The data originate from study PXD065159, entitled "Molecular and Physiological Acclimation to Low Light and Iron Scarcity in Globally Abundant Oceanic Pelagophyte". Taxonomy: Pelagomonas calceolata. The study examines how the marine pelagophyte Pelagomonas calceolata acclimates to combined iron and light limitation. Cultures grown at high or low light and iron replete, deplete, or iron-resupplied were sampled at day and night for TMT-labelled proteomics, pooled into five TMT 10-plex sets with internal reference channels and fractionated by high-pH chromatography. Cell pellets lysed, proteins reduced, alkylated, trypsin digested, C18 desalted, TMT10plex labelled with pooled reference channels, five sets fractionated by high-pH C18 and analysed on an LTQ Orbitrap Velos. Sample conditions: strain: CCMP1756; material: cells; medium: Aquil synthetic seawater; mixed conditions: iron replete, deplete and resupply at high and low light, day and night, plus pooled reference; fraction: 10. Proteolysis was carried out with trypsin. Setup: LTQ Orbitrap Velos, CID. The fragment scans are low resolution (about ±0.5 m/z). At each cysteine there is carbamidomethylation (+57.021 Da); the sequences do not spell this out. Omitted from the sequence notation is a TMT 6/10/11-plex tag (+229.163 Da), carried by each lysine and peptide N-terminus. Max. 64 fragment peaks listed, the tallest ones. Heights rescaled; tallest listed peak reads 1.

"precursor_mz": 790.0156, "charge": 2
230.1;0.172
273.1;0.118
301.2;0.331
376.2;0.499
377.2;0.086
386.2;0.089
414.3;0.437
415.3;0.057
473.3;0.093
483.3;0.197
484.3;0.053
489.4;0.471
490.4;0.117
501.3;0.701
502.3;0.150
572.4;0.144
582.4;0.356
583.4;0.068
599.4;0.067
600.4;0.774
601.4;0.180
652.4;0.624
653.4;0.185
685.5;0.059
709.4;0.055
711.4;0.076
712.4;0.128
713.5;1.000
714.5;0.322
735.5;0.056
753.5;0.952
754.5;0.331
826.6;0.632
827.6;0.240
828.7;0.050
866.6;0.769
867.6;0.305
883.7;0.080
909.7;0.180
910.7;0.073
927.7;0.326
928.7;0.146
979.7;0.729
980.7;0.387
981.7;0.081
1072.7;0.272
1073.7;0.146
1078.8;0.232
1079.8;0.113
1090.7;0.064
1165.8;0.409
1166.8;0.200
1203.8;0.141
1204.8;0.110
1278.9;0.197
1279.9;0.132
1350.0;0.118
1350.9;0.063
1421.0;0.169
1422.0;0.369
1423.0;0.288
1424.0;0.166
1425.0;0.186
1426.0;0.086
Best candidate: ALSVLLTYLK
Certainty: 0.99
Next best: none found
Formula: C70[13C]8H133N13[15N]2O18 | Theoretical neutral mass: 1578.0162 Da | Mass error: +0.3 ppm | Cleavages seen: 9 of 9 | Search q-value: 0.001 | From protein: 40S ribosomal protein S12 (PECAL_4P03370, A0A8J2SJQ7) | Order not shown by the fragments: none
Fragment annotation:
713.5  b5
753.5  y4
600.4  b4
866.6  y5
979.7  y6
501.3  b3
826.6  b6
652.4  y3
376.2  y1
489.4  y2
414.3  b2
1165.8  y8
980.7  y6 isotope
582.4  b4-H2O
301.2  b1
754.5  y4 isotope
927.7  b7
714.5  b5 isotope
867.6  y5 isotope
1072.7  b8-H2O
827.6  b6 isotope
1078.8  y7
1166.8  y8 isotope
483.3  b3-H2O
1278.9  y9
653.4  y3 isotope
601.4  b4 isotope
909.7  b7-H2O
502.3  b3 isotope
928.7  b7 isotope
1073.7  b8-H2O isotope
572.4  a4
1203.8  b9
1279.9  y9 isotope
273.1  a1
490.4  y2 isotope
1079.8  y7 isotope
1204.8  b9 isotope
473.3  a3
386.2  a2
377.2  y1 isotope
910.7  b7-H2O isotope
1090.7  b8
685.5  a5
415.3  b2 isotope
735.5  y4-H2O